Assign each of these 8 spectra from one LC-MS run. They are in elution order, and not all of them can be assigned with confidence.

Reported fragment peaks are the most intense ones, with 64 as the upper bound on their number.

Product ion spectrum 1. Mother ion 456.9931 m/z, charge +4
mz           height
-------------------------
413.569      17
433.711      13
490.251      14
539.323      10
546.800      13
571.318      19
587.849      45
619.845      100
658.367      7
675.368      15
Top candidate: DVAATEPPM[Oxidation]HLHHLLK [tentative, 60%]
Explained peaks:
| m/z | ion |
|---|---|
| 413.569 | y10+++ |
| 539.323 | y9-CH4SO++ |
| 571.318 | y9++ |
| 587.849 | y10-CH4SO++ |
| 619.845 | y10++ |
| 675.368 | y11-H2O++ |

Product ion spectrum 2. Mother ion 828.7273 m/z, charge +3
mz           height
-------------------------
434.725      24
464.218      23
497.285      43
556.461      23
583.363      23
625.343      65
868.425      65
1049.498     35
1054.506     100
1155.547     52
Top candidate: ATPGHTAGC[+71.0371]VTYVTGEGADQPQPR [fairly confident, 90%]
Explained peaks:
| m/z | ion |
|---|---|
| 434.725 | y8++ |
| 464.218 | b5 |
| 497.285 | y4 |
| 625.343 | y5 |
| 868.425 | y8 |
| 1049.498 | b11-H2O |
| 1054.506 | y10 |
| 1155.547 | y11 |

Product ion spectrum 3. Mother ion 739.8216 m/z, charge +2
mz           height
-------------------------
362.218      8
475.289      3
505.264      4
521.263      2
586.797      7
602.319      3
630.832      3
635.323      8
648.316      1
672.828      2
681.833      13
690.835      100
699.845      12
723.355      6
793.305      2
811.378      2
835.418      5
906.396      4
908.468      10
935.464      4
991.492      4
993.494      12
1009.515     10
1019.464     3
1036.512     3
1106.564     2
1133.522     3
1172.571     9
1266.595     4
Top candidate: YANGDFYEGTWR [tentative, 60%]
Explained peaks:
| m/z | ion |
|---|---|
| 648.316 | y5 |
| 811.378 | y6 |

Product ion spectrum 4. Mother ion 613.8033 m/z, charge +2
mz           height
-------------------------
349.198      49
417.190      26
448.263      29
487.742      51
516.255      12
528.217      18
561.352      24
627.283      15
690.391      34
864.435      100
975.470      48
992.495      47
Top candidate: SFQC[+71.0371]ELVMAK [fairly confident, 90%]
Explained peaks:
| m/z | ion |
|---|---|
| 349.198 | y3 |
| 448.263 | y4 |
| 487.742 | y8-H2O++ |
| 516.255 | internal C[+71.0371]ELV |
| 561.352 | y5 |
| 690.391 | y6 |
| 864.435 | y7 |
| 975.470 | y8-NH3 |
| 992.495 | y8 |

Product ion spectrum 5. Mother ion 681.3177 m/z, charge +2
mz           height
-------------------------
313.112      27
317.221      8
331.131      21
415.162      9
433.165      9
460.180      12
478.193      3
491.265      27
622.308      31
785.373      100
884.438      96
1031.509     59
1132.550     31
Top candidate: DNTFVYMC[+71.0371]GLK [fairly confident, 90%]
Explained peaks:
| m/z | ion |
|---|---|
| 313.112 | b3-H2O |
| 317.221 | y3 |
| 331.131 | b3 |
| 460.180 | b4-H2O |
| 478.193 | b4 |
| 491.265 | y4 |
| 622.308 | y5 |
| 785.373 | y6 |
| 884.438 | y7 |
| 1031.509 | y8 |
| 1132.550 | y9 |

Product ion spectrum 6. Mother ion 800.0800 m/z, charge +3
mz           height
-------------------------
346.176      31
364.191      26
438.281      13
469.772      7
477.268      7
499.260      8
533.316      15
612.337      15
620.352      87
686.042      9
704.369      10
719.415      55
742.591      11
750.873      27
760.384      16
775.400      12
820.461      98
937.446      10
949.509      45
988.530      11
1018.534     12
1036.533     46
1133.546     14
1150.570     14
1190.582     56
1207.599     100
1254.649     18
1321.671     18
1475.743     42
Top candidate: LYSIASSALGDLGNSETVSLC[+71.0371]VK [fairly confident, 90%]
Explained peaks:
| m/z | ion |
|---|---|
| 346.176 | b3-H2O |
| 364.191 | b3 |
| 477.268 | b4 |
| 533.316 | y4 |
| 620.352 | y5 |
| 704.369 | b7-H2O |
| 719.415 | y6 |
| 775.400 | b8-H2O |
| 820.461 | y7 |
| 949.509 | y8 |
| 1018.534 | y9-H2O |
| 1036.533 | y9 |
| 1133.546 | y10-NH3 |
| 1150.570 | y10 |
| 1190.582 | y11-NH3 |
| 1207.599 | y11 |

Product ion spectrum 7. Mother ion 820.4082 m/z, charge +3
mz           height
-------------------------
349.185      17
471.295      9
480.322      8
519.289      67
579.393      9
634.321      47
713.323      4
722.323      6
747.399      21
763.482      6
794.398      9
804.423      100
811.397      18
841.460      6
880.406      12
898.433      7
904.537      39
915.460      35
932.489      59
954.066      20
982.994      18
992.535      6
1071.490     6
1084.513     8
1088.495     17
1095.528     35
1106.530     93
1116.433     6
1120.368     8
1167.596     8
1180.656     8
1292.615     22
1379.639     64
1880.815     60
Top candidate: GLVPLVGSNNESWC[+71.0371]QGLDGLSSR [fairly confident, 90%]
Explained peaks:
| m/z | ion |
|---|---|
| 349.185 | y3 |
| 480.322 | b5 |
| 519.289 | y5 |
| 579.393 | b6 |
| 634.321 | y6 |
| 747.399 | y7 |
| 804.423 | y8 |
| 915.460 | y9-NH3 |
| 932.489 | y9 |
| 1088.495 | y10-H2O |
| 1095.528 | y20++ |
| 1106.530 | y10 |
| 1167.596 | b12 |
| 1292.615 | y11 |
| 1379.639 | y12 |
| 1880.815 | y17 |

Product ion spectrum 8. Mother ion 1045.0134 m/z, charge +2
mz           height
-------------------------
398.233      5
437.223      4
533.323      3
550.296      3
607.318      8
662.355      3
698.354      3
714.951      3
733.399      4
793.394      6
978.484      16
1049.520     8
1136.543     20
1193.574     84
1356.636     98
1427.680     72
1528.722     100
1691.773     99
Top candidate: GNLLYTAYGSAGQWGLFDR [confident, 99%]
Modified residues: none
Explained peaks:
| m/z | ion |
|---|---|
| 398.233 | b4 |
| 550.296 | y4 |
| 607.318 | y5 |
| 662.355 | b6 |
| 733.399 | b7 |
| 793.394 | y6 |
| 978.484 | y8 |
| 1049.520 | y9 |
| 1136.543 | y10 |
| 1193.574 | y11 |
| 1356.636 | y12 |
| 1427.680 | y13 |
| 1528.722 | y14 |
| 1691.773 | y15 |

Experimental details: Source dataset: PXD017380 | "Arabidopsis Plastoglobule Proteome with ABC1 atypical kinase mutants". organism=Arabidopsis thaliana. Recorded for this sample: strain: Col-0; time: 2.5 weeks growth; medium: soil, 16 hour photoperiod. Proteins were cut into peptides with trypsin. Instrument: Q Exactive.